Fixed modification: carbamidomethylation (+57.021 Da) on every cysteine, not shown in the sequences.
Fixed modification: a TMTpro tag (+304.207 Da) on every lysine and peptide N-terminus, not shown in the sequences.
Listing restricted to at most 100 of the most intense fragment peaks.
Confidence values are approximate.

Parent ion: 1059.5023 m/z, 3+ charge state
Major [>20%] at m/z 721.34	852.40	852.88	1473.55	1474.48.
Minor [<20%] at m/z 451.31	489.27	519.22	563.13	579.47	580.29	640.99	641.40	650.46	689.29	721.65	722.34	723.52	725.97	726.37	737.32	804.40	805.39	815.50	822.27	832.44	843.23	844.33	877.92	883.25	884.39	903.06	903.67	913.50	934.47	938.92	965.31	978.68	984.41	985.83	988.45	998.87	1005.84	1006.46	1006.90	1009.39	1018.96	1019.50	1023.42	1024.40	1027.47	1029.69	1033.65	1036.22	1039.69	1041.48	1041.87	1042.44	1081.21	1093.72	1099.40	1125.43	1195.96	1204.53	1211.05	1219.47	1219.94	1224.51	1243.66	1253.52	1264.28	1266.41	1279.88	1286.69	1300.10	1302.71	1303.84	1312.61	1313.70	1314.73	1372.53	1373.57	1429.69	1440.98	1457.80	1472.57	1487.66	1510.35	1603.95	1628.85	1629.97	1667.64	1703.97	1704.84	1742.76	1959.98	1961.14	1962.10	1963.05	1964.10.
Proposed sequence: SCGNCDTCLTPPETWDGTVAAQK
Match confidence: 0.99
PTMs: only the fixed ones; Chemical formula: C120[13C]14H212N32[15N]4O46S3; Monoisotopic mass: 3175.4870 Da; Matched intensity: 43%; Backbone bonds with an ion: 12 of 22; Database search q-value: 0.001; Measured neutral mass: 3175.485 Da; Order not fixed by the main ion series: S1-C5, D6-T7, C8-L9, E13-W15, G17-V19
Annotation:
451.31,y1
579.47,y2
650.46,y3
721.34,y4
978.68,y7
1093.72,y8
804.40,y12^2
1703.97,y13
852.40,y13^2
903.06,y14^2
1039.69,y16^2
883.25,b5
1099.40,b7
1372.53,b9
1473.55,b10
737.32,b10^2
1667.64,b12
580.29,y2 M+1
1373.57,b9 M+1
1474.48,b10 M+1
1704.84,y13 M+1

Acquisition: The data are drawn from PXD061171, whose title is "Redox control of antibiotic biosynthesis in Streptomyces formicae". organism=Streptomyces formicae. Conditions of this sample: material: whole-cell biomass; medium: SFM agar; time: 5 days growth. Proteolysis was carried out with trypsin. These are CID spectra acquired on Orbitrap Eclipse. Fragment masses are of low resolution, good to about 0.5 m/z.